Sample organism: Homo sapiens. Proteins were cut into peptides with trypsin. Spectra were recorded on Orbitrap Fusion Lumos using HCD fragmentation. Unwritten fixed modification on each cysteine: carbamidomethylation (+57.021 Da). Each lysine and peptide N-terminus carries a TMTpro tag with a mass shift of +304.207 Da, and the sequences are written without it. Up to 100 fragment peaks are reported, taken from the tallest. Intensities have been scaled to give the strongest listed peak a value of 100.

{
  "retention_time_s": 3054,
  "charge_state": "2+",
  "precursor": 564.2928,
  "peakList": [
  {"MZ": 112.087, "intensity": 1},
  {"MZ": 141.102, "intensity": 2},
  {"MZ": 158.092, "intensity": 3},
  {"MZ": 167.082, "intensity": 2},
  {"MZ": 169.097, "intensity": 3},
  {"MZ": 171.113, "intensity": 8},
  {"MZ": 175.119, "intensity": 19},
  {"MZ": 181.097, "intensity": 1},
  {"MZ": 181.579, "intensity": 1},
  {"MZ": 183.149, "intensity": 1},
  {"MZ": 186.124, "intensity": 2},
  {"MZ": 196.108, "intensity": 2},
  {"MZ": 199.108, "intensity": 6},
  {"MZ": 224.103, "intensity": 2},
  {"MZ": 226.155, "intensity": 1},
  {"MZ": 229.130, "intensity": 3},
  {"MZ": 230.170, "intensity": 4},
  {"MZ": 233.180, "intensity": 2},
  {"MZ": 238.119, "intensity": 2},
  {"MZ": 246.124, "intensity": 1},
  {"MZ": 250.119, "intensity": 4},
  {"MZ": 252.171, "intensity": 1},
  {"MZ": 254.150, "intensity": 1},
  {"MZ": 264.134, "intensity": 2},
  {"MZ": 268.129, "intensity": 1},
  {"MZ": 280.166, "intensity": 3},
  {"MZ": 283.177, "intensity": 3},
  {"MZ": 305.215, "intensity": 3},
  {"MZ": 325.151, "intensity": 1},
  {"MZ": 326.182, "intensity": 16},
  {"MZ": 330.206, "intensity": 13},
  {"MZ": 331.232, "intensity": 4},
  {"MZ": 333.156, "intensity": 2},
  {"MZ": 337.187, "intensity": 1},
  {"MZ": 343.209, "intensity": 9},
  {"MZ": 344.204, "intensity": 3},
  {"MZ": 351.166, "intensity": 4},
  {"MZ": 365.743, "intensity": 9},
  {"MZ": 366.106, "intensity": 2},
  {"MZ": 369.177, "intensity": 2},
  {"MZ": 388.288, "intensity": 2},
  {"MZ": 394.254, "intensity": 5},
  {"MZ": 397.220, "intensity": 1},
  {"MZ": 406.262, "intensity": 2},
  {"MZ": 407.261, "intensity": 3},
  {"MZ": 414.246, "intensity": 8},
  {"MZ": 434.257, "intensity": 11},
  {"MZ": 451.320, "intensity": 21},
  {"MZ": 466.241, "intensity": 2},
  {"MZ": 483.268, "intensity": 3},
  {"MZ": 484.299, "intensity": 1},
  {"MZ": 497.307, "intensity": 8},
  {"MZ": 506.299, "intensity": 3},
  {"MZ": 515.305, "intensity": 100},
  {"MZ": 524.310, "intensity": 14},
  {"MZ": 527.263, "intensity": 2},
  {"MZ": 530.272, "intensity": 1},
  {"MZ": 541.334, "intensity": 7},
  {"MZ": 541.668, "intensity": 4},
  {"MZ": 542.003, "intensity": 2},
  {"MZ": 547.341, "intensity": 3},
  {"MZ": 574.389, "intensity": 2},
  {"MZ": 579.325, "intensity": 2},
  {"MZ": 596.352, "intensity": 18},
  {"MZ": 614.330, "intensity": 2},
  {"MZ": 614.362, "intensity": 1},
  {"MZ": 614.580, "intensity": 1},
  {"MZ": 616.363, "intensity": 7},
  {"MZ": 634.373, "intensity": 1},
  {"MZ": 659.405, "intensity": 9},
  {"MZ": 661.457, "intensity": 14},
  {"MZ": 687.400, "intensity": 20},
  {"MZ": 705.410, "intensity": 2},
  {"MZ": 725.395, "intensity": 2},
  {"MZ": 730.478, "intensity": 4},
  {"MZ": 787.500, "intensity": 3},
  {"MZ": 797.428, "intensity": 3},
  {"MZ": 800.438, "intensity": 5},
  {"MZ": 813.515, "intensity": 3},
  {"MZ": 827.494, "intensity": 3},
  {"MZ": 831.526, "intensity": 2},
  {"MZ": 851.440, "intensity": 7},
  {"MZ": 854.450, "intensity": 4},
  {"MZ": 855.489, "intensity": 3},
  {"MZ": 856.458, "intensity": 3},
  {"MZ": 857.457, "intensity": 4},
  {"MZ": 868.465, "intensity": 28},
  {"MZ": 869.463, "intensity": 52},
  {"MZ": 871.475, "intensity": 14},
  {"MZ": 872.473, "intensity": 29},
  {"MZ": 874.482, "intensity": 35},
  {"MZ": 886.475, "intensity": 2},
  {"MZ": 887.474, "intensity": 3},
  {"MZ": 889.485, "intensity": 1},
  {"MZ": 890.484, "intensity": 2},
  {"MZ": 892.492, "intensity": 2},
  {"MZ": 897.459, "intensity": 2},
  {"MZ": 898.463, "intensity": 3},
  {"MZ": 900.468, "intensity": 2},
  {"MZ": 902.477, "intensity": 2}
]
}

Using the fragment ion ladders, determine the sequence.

The precursor ion at m/z 564.2928 carries charge 2+, so its neutral mass is 1126.571 Da.

For the y series, read from the C-terminus and start from water plus a proton (19.018):
y1 175.119: +156.101 = R
y3 343.209: +168.090 = a mass that would fit A + P
y4 414.246: +71.037 = A
Delta mass, final y ion to intact peptide (MH+): 713.33 = a gap, left open

With a proton (1.007) as the starting point, the b ladder from the N-terminus reads:
b1 434.257: +433.250 = E with the terminal +304.21
b2 547.341: +113.084 = L/I

Joining the ladders at b 547.341 and y 414.246: 167.00 = S(+79.97)

Partial sequence: ELS(+79.97)A[168.090 Da]R. Each L may be isoleucine.

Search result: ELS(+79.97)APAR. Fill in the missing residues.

PA accounts for the 168.090 gap (calc. 168.090).
Total: 1126.571 Da calculated, 1126.571 Da from the precursor.

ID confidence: 0.99
Labelled peaks:
- y1, 175.119
- y3, 343.209
- y4, 414.246
- b1, 434.257
- b2, 547.341
- y1-NH3, 158.092
- y2-NH3, 229.130
- y3-NH3, 326.182
- y4-NH3, 397.220
- y5-H3PO4, 483.268
- y6-H3PO4, 596.352
- b3-H3PO4, 616.363
- b4-H3PO4, 687.400
- b6-H3PO4, 855.489
- a1, 406.262
- parent-H3PO4(2+), 515.305
- immonium R-NH3, 112.087
- intact tag, 305.215